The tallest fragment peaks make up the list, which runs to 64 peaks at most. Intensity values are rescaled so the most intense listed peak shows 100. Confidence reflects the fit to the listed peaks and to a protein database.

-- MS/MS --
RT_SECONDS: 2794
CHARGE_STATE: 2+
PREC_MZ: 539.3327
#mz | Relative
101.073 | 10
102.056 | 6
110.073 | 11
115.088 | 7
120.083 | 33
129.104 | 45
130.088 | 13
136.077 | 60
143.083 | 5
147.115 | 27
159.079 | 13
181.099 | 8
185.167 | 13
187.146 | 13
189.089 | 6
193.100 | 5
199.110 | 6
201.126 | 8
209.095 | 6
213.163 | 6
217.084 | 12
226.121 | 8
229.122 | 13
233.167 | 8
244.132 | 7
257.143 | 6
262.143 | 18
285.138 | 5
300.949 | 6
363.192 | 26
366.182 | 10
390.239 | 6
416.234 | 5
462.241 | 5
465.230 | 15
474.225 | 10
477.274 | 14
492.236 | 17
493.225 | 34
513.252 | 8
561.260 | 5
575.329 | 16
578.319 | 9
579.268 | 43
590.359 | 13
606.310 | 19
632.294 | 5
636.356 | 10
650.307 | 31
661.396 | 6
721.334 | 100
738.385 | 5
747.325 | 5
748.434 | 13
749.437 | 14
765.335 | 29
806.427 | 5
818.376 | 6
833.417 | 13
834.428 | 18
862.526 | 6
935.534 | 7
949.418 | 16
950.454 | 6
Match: unidentified
Observed mass: 1076.651 Da

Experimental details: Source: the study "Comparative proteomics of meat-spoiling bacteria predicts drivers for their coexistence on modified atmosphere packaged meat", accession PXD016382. Experimental condition: material: bacterial cells; medium: meat simulation medium; time: exponential growth phase. Protease for the digest: trypsin. The measurements used Q Exactive HF-X as the mass spectrometer and HCD for fragmentation.